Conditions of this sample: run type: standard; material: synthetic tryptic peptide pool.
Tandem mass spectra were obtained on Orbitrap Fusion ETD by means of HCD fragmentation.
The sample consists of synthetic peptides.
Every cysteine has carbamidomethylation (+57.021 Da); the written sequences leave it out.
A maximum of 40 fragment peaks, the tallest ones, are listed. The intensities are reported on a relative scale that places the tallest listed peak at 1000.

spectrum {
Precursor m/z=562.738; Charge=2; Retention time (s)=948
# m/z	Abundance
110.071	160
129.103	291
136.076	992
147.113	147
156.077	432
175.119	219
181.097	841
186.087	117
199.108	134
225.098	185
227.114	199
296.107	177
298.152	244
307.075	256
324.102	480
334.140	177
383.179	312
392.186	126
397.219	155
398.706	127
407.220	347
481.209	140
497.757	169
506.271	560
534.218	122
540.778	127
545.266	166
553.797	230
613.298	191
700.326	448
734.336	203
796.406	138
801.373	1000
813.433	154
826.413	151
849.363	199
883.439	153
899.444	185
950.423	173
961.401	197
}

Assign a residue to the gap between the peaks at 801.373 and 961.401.
That is a gap of 160.028, so it matches cysteine (C) with carbamidomethylation (residue mass 160.031).

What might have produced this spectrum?
#1 YCTSSEVAAH, high

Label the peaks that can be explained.
y8 (801.373), Y immonium (136.076), b2 (324.102), y7 (700.326), y1 (156.077), y3 (298.152), y2 (227.114), y9 (961.401), y6 (613.298), a2 (296.107), H immonium (110.071), y4 (397.219), y9++ (481.209), y8-H2O++ (392.186)

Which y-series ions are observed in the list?
y1, y2, y3, y4, y6, y7, y8 and y9.

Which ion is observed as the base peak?
At m/z 801.373: y8, corresponding to the last 8 residues (TSSEVAAH), charge 1+.

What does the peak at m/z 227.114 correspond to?
m/z: 227.114 | Ion: y2 | Description: the last 2 residues (AH), charge 1+